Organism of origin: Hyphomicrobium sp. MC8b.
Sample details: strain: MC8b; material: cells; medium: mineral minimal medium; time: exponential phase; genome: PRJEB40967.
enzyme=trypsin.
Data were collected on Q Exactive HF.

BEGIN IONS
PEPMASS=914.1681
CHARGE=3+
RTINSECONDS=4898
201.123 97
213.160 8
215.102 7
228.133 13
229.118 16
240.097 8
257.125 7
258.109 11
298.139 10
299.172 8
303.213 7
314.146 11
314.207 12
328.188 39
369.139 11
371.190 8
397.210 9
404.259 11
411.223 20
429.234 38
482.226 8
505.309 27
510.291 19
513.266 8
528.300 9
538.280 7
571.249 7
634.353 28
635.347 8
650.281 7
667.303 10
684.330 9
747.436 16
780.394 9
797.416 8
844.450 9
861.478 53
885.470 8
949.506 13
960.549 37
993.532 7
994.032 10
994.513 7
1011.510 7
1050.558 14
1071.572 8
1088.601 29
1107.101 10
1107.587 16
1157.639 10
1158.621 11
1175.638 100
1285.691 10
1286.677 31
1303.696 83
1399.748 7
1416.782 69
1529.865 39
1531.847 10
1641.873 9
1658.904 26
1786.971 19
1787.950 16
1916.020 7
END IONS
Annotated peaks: b2 at 201.123, int. VL at 213.160, int. DV at 215.102, int. LN at 228.133, int. LD at 229.118, int. QE-H2O at 240.097, int. QQ at 257.125, int. QE at 258.109, int. LNA at 299.172, y2 at 303.213, int. NAQ at 314.146, b3 at 314.207, int. VLD at 328.188, int. QEL at 371.190, y3 at 404.259, b4-H2O at 411.223, b4 at 429.234, y4 at 505.309, b5-H2O at 510.291, b5 at 528.300, y5 at 634.353, y6 at 747.436, y7-NH3 at 844.450, y7 at 861.478, y15-NH3^2 at 885.470, y16-NH3^2 at 949.506, y8 at 960.549, y17^2 at 993.532, y17^2 iso1 at 994.032, y18^2 at 1050.558, y9-NH3 at 1071.572, y9 at 1088.601, y19^2 at 1107.101, y10-H2O at 1157.639, y10-NH3 at 1158.621, y10 at 1175.638, y11-H2O at 1285.691, y11-NH3 at 1286.677, y11 at 1303.696, y12-NH3 at 1399.748, y12 at 1416.782, y13 at 1529.865, y14-NH3 at 1641.873, y14 at 1658.904, y15 at 1786.971
Putative peptide: TVLDVLNAQQELLQSQVNLETTKR (99%)
Calculated mass: 2739.4767 Da; Mass error: +2.1 ppm; Share of listed intensity explained: 85%; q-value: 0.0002; Protein: Outer membrane protein (SAMN04488557_1836, A0A1I7NEL3); Location: 402-425; Observed mass: 2739.482 Da